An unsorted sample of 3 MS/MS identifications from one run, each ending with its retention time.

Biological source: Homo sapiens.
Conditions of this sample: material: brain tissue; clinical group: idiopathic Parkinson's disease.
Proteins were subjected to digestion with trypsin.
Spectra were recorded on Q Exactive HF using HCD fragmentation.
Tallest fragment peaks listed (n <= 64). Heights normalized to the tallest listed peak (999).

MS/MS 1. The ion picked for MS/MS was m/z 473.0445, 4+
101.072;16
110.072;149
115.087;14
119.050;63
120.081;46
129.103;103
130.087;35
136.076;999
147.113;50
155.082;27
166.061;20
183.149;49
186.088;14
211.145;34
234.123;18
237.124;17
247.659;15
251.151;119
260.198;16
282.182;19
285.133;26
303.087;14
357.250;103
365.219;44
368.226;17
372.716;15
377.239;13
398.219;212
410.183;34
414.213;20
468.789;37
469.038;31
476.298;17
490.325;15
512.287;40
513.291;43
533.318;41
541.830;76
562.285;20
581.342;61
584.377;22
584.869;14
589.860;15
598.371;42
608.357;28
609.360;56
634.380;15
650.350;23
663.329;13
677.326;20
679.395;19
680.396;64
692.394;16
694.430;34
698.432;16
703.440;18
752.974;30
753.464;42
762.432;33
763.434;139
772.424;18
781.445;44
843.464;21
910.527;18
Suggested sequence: KAGQVIRIICILSHPIK (firm, 99%)
Peak assignments:
101.072;16 [Imm-Q]
110.072;149 [Imm-H]
115.087;14 [?]
119.050;63 [?]
120.081;46 [b3-H2O++]
129.103;103 [y1-H2O+]
130.087;35 [y1-NH3+]
136.076;999 [?]
147.113;50 [y1+]
155.082;27 [?]
166.061;20 [?]
183.149;49 [?]
186.088;14 [?]
211.145;34 [?]
234.123;18 [?]
237.124;17 [?]
247.659;15 [y4++]
251.151;119 [?]
260.198;16 [y2+]
282.182;19 [?]
285.133;26 [?]
303.087;14 [?]
357.250;103 [y3+]
365.219;44 [?]
368.226;17 [?]
372.716;15 [?]
377.239;13 [b7++]
398.219;212 [?]
410.183;34 [?]
414.213;20 [?]
468.789;37 [p-NH3++++]
469.038;31 [p-NH3++++ isotope]
476.298;17 [y4-H2O+]
490.325;15 [b9++]
512.287;40 [?]
513.291;43 [?]
533.318;41 [b10-NH3++]
541.830;76 [b10++]
562.285;20 [?]
581.342;61 [y5+]
584.377;22 [?]
584.869;14 [?]
589.860;15 [b11-NH3++]
598.371;42 [b11++]
608.357;28 [?]
609.360;56 [?]
634.380;15 [?]
650.350;23 [?]
663.329;13 [?]
677.326;20 [?]
679.395;19 [?]
680.396;64 [?]
692.394;16 [?]
694.430;34 [y6+]
698.432;16 [b13++]
703.440;18 [y12++]
752.974;30 [y13++]
753.464;42 [?]
762.432;33 [?]
763.434;139 [?]
772.424;18 [?]
781.445;44 [?]
843.464;21 [?]
910.527;18 [y8+]
Retention time: 141.2 min

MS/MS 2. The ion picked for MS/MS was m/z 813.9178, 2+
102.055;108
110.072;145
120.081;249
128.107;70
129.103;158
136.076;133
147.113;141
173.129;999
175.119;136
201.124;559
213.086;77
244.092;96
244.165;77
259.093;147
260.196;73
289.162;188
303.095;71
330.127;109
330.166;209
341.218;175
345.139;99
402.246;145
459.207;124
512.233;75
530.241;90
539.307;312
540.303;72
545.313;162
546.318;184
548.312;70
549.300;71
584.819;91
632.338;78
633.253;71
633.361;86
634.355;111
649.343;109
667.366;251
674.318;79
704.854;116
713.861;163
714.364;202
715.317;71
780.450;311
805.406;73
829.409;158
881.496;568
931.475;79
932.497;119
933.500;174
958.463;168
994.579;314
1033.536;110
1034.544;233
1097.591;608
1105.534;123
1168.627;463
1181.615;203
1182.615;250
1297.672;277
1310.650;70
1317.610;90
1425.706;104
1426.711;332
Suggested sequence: SIEEACLTLQHLNR (firm, 99%)
Peak assignments:
102.055;108 [Imm-E]
110.072;145 [Imm-H]
120.081;249 [?]
128.107;70 [?]
129.103;158 [?]
136.076;133 [?]
147.113;141 [?]
173.129;999 [a2+]
175.119;136 [y1+]
201.124;559 [b2+]
213.086;77 [?]
244.092;96 [?]
244.165;77 [?]
259.093;147 [internal-EE]
260.196;73 [?]
289.162;188 [y2+]
303.095;71 [?]
330.127;109 [internal-EEA]
330.166;209 [b3+]
341.218;175 [?]
345.139;99 [?]
402.246;145 [y3+]
459.207;124 [b4+]
512.233;75 [b5-H2O+]
530.241;90 [b5+]
539.307;312 [y4+]
540.303;72 [?]
545.313;162 [?]
546.318;184 [?]
548.312;70 [?]
549.300;71 [y9++]
584.819;91 [y10++]
632.338;78 [?]
633.253;71 [b6+]
633.361;86 [?]
634.355;111 [?]
649.343;109 [y11++]
667.366;251 [y5+]
674.318;79 [?]
704.854;116 [y12-H2O++]
713.861;163 [y12++]
714.364;202 [y12++ isotope]
715.317;71 [?]
780.450;311 [y6+]
805.406;73 [p-NH3++]
829.409;158 [?]
881.496;568 [y7+]
931.475;79 [?]
932.497;119 [?]
933.500;174 [?]
958.463;168 [?]
994.579;314 [y8+]
1033.536;110 [?]
1034.544;233 [?]
1097.591;608 [y9+]
1105.534;123 [?]
1168.627;463 [y10+]
1181.615;203 [?]
1182.615;250 [?]
1297.672;277 [y11+]
1310.650;70 [?]
1317.610;90 [?]
1425.706;104 [?]
1426.711;332 [y12+]
Retention time: 116.9 min

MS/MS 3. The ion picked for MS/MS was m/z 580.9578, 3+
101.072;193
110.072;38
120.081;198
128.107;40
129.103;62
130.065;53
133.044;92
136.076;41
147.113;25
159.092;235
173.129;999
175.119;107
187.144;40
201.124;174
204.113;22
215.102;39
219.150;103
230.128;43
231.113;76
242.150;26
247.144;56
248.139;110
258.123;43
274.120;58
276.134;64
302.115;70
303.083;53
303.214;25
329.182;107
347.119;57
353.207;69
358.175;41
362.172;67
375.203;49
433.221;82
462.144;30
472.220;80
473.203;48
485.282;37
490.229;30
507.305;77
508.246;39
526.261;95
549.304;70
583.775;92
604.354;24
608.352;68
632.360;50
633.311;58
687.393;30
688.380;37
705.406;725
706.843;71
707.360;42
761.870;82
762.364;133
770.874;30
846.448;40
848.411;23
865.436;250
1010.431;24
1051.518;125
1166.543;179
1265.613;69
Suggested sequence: SIQFVDWC[Carbamidomethyl]PTGFKVG (good, 90%)
Peak assignments:
101.072;193 [Imm-Q]
110.072;38 [?]
120.081;198 [Imm-F]
128.107;40 [?]
129.103;62 [?]
130.065;53 [?]
133.044;92 [Imm-C(cam)]
136.076;41 [?]
147.113;25 [?]
159.092;235 [Imm-W]
173.129;999 [a2+]
175.119;107 [?]
187.144;40 [?]
201.124;174 [b2+]
204.113;22 [?]
215.102;39 [?]
219.150;103 [?]
230.128;43 [?]
231.113;76 [?]
242.150;26 [internal-IQ]
247.144;56 [?]
248.139;110 [?]
258.123;43 [?]
274.120;58 [internal-DW-CO]
276.134;64 [?]
302.115;70 [internal-DW]
303.083;53 [?]
303.214;25 [?]
329.182;107 [b3+]
347.119;57 [internal-WC[Carbamidomethyl]]
353.207;69 [y7++]
358.175;41 [?]
362.172;67 [internal-FVD]
375.203;49 [?]
433.221;82 [y8++]
462.144;30 [?]
472.220;80 [?]
473.203;48 [?]
485.282;37 [?]
490.229;30 [?]
507.305;77 [y5+]
508.246;39 [?]
526.261;95 [y9++]
549.304;70 [?]
583.775;92 [y10++]
604.354;24 [?]
608.352;68 [y6+]
632.360;50 [?]
633.311;58 [y11++]
687.393;30 [y7-H2O+]
688.380;37 [y7-NH3+]
705.406;725 [y7+]
706.843;71 [y12++]
707.360;42 [?]
761.870;82 [y13-H2O++]
762.364;133 [y13-NH3++]
770.874;30 [y13++]
846.448;40 [?]
848.411;23 [y8-NH3+]
865.436;250 [y8+]
1010.431;24 [?]
1051.518;125 [y9+]
1166.543;179 [y10+]
1265.613;69 [y11+]
Retention time: 132.2 min